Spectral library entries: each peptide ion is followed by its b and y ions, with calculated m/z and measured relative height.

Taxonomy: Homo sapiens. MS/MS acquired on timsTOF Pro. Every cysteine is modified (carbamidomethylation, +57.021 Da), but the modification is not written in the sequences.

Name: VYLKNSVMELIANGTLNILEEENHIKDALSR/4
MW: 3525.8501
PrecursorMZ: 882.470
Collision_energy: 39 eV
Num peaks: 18
263.14 42 b2+
468.25 61 b8++
532.78 100 b9++
681.38 42 b12++
689.39 28 y6+
802.48 24 y7+
804.46 16 b7+
833.94 39 y14++
873.98 37 b16++
890.96 49 y15++
939.54 18 y8+
947.51 50 y16++
1026.54 17 y18++
1064.54 38 b9+
1083.56 37 y19++
1177.63 30 b10+
1290.71 27 b11+
1553.79 13 y13+

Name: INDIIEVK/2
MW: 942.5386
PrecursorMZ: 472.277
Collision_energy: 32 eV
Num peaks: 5
343.16 86 b3+
375.22 95 y3+
456.25 100 b4+
716.42 54 y6+
830.46 62 y7+

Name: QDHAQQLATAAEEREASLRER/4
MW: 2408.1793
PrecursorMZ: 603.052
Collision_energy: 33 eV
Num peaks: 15
452.19 25 b4+
508.78 27 y8++
568.28 57 b11++
580.25 30 b5+
637.83 54 y10++
673.34 74 y11++
708.31 46 b6+
708.86 66 y12++
731.42 32 y6+
759.39 100 y13++
794.91 61 y14++
821.39 6 b7+
851.45 75 y15++
860.46 31 y7+
993.47 25 b9+

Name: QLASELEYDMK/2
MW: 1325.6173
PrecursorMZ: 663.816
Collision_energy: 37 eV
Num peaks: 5
556.24 70 y4+
685.29 71 y5+
798.37 57 y6+
1014.44 100 y8+
1085.48 98 y9+

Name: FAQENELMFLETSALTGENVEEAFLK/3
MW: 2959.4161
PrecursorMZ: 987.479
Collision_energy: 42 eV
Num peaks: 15
478.30 50 y4+
618.81 76 y11++
675.35 76 y12++
719.30 61 b6+
736.39 47 y6+
832.38 100 b7+
963.42 39 b8+
1078.54 64 y9+
1110.49 59 b9+
1135.56 47 y10+
1223.58 44 b10+
1236.61 38 y11+
1349.69 33 y12+
1453.67 47 b12+
1507.76 63 y14+

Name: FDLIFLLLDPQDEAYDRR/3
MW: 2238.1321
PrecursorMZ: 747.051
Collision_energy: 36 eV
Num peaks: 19
263.10 34 b2+
331.22 40 y2+
376.19 91 b3+
489.27 37 b4+
575.27 78 y9++
632.78 74 y10++
636.34 49 b5+
689.32 71 y11++
745.87 100 y12++
749.42 46 b6+
802.41 61 y13++
809.39 37 y6+
862.51 38 b7+
875.94 87 y14++
924.42 22 y7+
932.48 39 y15++
989.03 54 y16++
1149.53 31 y9+
1377.64 40 y11+

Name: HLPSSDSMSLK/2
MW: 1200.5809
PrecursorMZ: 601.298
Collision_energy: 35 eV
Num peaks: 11
251.15 62 b2+
347.23 70 y3+
478.27 81 y4+
565.30 58 y5+
637.29 62 b6+
680.33 47 y6+
724.33 39 b7+
767.36 34 y7+
854.39 44 y8+
855.37 59 b8+
951.45 100 y9+

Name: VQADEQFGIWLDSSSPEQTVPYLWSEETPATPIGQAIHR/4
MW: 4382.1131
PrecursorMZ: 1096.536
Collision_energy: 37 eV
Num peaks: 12
543.24 49 b5+
580.83 48 y11++
671.30 100 b6+
818.37 22 b7+
875.39 76 b8+
896.95 27 y16++
988.47 31 b9+
1083.55 37 y19++
1174.55 26 b10+
1183.61 29 y21++
1287.64 24 b11+
1360.69 28 y24++

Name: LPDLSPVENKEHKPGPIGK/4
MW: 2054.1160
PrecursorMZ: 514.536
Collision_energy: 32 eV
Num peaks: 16
204.13 78 y2+
326.17 72 b3+
417.25 100 y8++
471.29 58 y5+
568.35 70 y6+
667.36 64 y12++
680.35 61 b12++
696.44 44 y7+
716.90 38 y13++
744.40 39 b13++
765.43 33 y14++
808.94 35 y15++
833.50 55 y8+
851.45 53 b8+
965.49 33 b9+
1090.64 17 y10+

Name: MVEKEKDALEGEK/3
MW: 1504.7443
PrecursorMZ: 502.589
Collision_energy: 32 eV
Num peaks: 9
462.22 78 y4+
509.76 81 y9++
573.80 65 y10++
575.30 96 y5+
638.33 8 y11++
646.34 60 y6+
761.37 100 y7+
889.46 84 y8+
1018.51 62 y9+

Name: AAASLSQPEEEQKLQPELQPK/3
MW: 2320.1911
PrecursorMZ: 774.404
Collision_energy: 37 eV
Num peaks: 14
214.12 70 b3+
244.17 100 y2+
372.22 21 y3+
711.40 72 y6+
726.38 85 b8+
798.42 85 y13++
839.46 50 y7+
846.94 84 y14++
910.97 31 y15++
952.55 59 y8+
954.49 45 y16++
1011.03 83 y17++
1054.55 64 y18++
1090.07 98 y19++

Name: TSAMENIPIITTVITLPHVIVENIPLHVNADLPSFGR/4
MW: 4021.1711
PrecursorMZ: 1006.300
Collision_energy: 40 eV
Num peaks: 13
391.16 65 b4+
520.21 100 b5+
634.25 47 b6+
747.33 71 b7+
844.39 40 b8+
957.47 5 b9+
976.48 42 y9+
1045.57 45 y19++
1162.63 47 y21++
1269.69 35 y23++
1272.65 12 b12+
1326.24 52 y24++
1375.77 25 y25++

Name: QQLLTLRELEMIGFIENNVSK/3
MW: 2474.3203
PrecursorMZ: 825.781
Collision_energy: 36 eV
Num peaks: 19
370.21 36 b3+
447.26 50 y4+
491.79 50 b8++
561.30 40 y5+
612.85 100 b10++
626.32 60 y11++
678.37 52 b11++
690.34 53 y6+
803.43 46 y7+
893.50 14 b15++
950.49 81 y8+
982.57 58 b8+
997.02 26 y17++
1007.52 48 y9+
1110.11 43 y19++
1120.60 22 y10+
1121.60 48 b19++
1224.69 20 b10+
1380.68 44 y12+

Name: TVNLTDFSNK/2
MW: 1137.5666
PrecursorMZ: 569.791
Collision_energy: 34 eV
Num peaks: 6
261.16 100 y2+
315.17 60 b3+
495.26 81 y4+
610.28 74 y5+
711.33 60 y6+
938.46 49 y8+